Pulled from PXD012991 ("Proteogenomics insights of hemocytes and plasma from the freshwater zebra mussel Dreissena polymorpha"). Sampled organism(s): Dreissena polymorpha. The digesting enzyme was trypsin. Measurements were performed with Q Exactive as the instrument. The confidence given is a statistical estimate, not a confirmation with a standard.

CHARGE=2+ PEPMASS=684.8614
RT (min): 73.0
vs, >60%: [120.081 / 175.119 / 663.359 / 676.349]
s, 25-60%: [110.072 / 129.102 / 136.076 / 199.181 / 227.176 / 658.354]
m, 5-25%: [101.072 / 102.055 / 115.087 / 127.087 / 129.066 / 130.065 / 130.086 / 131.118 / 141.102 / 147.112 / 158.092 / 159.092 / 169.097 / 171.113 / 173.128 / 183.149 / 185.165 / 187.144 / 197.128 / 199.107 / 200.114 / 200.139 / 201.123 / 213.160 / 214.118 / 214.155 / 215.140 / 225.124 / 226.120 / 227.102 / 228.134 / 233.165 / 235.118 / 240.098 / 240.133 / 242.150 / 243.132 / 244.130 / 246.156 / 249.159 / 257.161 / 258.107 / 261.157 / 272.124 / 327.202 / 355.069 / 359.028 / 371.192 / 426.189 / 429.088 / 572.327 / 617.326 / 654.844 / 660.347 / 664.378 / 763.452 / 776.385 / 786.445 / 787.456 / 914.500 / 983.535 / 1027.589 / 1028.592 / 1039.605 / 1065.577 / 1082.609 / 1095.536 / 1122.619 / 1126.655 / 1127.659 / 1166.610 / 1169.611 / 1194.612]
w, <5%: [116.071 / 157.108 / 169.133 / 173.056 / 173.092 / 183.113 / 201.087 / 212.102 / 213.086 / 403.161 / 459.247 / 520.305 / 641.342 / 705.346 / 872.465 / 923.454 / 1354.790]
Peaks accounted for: 175.119 is y1 +R | 664.378 is y6 | 763.452 is y7 +V | 983.535 is y9 +GY | 1169.611 is y10 +W | 200.114 is b1 +[Carbamyl]-R | 705.346 is b5 | 776.385 is b6 +A | 923.454 is b7 +F | 1095.536 is b9 +TA | 1194.612 is b10 +V | 157.108 is y1-H2O | 158.092 is y1-NH3 | 257.161 is y2-NH3 | 426.189 is b3-NH3 | 1166.610 is a10 | 676.349 is precursor-NH3++ | 120.081 is imm. F | 136.076 is imm. Y | 159.092 is imm. W
Peptide call: [Carbamyl]-RWGYVAFTAVR, 85%
Modifications: carbamylation on the N-terminus
Elemental formula: C64H93N19O15
Theoretical neutral mass: 1367.7099 Da
Precursor mass error: -1.2 ppm
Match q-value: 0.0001
Source protein: C1q domain-containing protein (DPMN_087545, A0A9D4KSK7)
Protein positions: 90-100
Species: Dreissena polymorpha
Observed mass: 1367.708 Da
Stretches of unproven order: G3-Y4, T8-A9